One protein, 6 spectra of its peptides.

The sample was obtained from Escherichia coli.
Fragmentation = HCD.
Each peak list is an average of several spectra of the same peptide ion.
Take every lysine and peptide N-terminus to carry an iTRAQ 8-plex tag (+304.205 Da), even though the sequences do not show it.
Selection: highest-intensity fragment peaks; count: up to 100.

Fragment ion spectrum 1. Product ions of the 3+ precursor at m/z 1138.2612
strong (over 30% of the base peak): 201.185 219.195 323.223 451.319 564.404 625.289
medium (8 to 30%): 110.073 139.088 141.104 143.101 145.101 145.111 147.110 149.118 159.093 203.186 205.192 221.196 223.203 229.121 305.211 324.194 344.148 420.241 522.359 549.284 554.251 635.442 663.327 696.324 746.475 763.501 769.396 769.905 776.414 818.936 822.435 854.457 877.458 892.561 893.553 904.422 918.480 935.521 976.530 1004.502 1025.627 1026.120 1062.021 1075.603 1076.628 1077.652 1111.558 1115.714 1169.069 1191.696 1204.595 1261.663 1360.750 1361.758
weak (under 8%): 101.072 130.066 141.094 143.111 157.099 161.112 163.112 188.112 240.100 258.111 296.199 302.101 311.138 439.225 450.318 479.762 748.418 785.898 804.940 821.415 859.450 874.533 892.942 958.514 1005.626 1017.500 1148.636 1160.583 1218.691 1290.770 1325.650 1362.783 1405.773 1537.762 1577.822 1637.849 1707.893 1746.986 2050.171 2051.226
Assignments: y1 +K (451.319) | y2 +I (564.404) | y3 +A (635.442) | y4 +Q (763.501) | y5 +E (892.561) | y6 +I (1005.626) | y8 +DA (1191.696) | y9 +V (1290.770) | y10 +D (1405.773) | y12 +GD (1577.822) | b12 (1537.762) | b12++ (769.396) | b13++ +V (818.936) | b14 +A (1707.893) | b14++ (854.457) | b15++ +Q (918.480) | b17++ +GD (1004.502) | b18++ +D (1062.021) | b19++ +V (1111.558) | b20++ +D (1169.069) | b21++ +A (1204.595) | b23++ +IE (1325.650) | y4-NH3 (746.475) | y5-H2O (874.533) | internal DAA (258.111) | internal DDA (302.101) | internal IDD (344.148) | immonium Q (101.072) | immonium H (110.073) | intact tag (305.211) | b12++ isotope (769.905) | y5 isotope (893.553)
Assignment: Q[-17.0265]VIDDAAAHLSEVAQGDDVDAIEQAIK - high

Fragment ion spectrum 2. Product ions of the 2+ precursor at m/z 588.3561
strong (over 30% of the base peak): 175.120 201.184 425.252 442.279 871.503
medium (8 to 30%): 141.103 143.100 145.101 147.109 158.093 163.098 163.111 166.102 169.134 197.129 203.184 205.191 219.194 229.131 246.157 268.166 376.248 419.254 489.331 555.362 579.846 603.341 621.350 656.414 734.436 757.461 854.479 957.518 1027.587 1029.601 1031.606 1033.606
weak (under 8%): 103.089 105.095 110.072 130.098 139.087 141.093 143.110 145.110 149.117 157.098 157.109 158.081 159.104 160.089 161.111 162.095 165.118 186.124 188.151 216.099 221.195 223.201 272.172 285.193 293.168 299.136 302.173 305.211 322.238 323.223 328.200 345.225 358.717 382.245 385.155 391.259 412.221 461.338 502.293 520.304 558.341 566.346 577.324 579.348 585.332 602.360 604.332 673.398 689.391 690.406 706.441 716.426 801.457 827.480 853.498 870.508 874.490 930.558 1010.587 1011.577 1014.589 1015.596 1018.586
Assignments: y1 +R (175.120) | y2 +A (246.157) | y3 +V (345.225) | y4 +P (442.279) | y5 +I (555.362) | y6 +T (656.414) | y7 +T (757.461) | b1 +N (419.254) | b2 +T (520.304) | b3 +T (621.350) | b4 +I (734.436) | b6 +PV (930.558) | y1-H2O (157.109) | y1-NH3 (158.093) | y2-NH3 (229.131) | y3-NH3 (328.200) | y4-NH3 (425.252) | b2-H2O (502.293) | b3-H2O (603.341) | b3-NH3 (604.332) | b4-H2O (716.426) | a1 (391.259) | a4 (706.441) | parent-H2O++ (579.348) | parent-NH3++ (579.846) | internal PVA (268.166) | intact tag (305.211)
Assignment: NTTIPVAR - high

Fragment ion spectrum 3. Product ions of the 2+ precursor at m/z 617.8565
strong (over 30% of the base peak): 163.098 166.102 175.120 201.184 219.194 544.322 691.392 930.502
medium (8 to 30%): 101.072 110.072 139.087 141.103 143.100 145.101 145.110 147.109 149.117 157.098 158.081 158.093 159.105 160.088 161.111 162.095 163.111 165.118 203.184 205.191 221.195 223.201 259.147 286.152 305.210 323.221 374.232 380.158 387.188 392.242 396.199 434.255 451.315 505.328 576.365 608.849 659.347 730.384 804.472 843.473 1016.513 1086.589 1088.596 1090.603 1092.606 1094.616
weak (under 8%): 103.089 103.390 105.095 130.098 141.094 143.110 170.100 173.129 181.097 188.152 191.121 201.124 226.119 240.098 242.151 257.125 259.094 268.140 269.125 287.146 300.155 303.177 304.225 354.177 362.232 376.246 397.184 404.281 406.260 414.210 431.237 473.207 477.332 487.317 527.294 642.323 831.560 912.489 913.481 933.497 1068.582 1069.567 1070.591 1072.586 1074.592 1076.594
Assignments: y1 +R (175.120) | y2 +Q (303.177) | y3 +Q (431.237) | y4 +I (544.322) | y5 +D (659.347) | y6 +A (730.384) | y7 +L (843.473) | b1 +S (392.242) | b2 +L (505.328) | b3 +A (576.365) | b4 +D (691.392) | b5 +I (804.472) | y1-NH3 (158.093) | y2-NH3 (286.152) | y3-NH3 (414.210) | y4-NH3 (527.294) | y5-NH3 (642.323) | b2-H2O (487.317) | a2 (477.332) | parent-H2O++ (608.849) | internal LAD (300.155) | immonium Q (101.072) | intact tag (305.210)
Assignment: SLADIQQR - high

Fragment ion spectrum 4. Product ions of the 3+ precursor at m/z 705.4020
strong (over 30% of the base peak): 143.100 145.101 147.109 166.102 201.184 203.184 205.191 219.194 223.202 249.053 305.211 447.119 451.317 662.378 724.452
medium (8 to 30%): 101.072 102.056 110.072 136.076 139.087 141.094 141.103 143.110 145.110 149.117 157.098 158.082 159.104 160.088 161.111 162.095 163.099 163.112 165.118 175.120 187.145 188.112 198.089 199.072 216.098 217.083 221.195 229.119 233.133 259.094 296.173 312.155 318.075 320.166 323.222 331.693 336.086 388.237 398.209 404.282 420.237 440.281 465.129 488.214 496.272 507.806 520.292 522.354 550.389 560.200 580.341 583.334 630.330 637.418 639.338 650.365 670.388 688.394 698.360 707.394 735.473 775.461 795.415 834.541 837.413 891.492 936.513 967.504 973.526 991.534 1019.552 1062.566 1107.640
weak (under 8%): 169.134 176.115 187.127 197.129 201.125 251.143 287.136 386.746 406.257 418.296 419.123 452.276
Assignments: y1 +K (451.317) | y2 +V (550.389) | y3 +S (637.418) | y4 +S (724.452) | b1 +T (406.257) | b4 +NAA (662.378) | b5 +L (775.461) | b7 +DT (991.534) | b8 +A (1062.566) | b7-H2O (973.526) | intact tag (305.211)
Assignment: TNAALDTANTISSVK - high

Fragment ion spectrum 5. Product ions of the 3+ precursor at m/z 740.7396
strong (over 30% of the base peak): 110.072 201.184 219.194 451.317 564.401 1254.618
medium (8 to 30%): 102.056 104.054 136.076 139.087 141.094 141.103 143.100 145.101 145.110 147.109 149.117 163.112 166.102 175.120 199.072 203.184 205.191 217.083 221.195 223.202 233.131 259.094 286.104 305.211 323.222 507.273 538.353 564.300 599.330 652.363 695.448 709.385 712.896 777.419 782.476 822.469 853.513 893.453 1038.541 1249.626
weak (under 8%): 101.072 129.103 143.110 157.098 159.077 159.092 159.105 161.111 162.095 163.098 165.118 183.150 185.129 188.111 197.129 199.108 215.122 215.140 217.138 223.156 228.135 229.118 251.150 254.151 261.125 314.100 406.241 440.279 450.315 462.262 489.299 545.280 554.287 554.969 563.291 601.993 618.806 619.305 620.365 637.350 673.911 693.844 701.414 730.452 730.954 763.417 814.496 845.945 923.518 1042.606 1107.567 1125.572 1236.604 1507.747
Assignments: y1 +K (451.317) | y2 +I (564.401) | y3 +M (695.448) | y4 +S (782.476) | y5 +A (853.513) | b2 +PS (489.299) | b3 +Y (652.363) | b4 +G (709.385) | b5 +L (822.469) | b6 +T (923.518) | b7 +D (1038.541) | b8 +S (1125.572) | b9 +E (1254.618) | b8-H2O (1107.567) | b9-H2O (1236.604) | b12-H2O (1507.747) | immonium E (102.056) | immonium M (104.054) | immonium Y (136.076) | intact tag (305.211)
Assignment: PSYGLTDSEIASMIK - high

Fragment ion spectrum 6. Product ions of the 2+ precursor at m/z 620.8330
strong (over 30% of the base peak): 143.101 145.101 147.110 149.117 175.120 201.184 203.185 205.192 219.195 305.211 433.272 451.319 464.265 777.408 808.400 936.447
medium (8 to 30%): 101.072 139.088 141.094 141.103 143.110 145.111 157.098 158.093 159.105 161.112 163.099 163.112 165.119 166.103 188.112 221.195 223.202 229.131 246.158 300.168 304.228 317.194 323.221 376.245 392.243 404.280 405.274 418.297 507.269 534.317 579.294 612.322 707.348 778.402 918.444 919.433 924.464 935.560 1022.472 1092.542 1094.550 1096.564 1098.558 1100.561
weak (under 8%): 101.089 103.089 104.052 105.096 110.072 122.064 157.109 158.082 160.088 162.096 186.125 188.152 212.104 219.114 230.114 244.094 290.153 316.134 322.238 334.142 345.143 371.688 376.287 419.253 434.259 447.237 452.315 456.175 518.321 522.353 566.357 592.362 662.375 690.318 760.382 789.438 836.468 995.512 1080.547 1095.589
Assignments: y1 +R (175.120) | y2 +A (246.158) | y3 +A (317.194) | y4 +F (464.265) | y5 +D (579.294) | y5++ (290.153) | y6 +Q (707.348) | y7 +T (808.400) | b1 +Q (433.272) | b2 +T (534.317) | b3 +Q (662.375) | b4 +D (777.408) | b5 +F (924.464) | b6 +A (995.512) | y1-H2O (157.109) | y1-NH3 (158.093) | y2-NH3 (229.131) | y3-NH3 (300.168) | y4-NH3 (447.237) | y6-NH3 (690.318) | b4-NH3 (760.382) | a1 (405.274) | parent-NH3++ (612.322) | internal DFA (334.142) | internal TQD (345.143) | immonium Q (101.072) | intact tag (305.211) | b4 isotope (778.402)
Assignment: QTQDFAAR - high

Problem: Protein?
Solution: Chaperone protein HscA (hscA, P0A6Z1).

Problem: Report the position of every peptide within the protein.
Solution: TNAALDTANTISSVK (72-86), SLADIQQR (92-99), NTTIPVAR (412-419), PSYGLTDSEIASMIK (500-514), QVIDDAAAHLSEVAQGDDVDAIEQAIK (560-586), QTQDFAAR (591-598).

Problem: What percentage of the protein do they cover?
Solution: 81 of 616 residues covered (13%).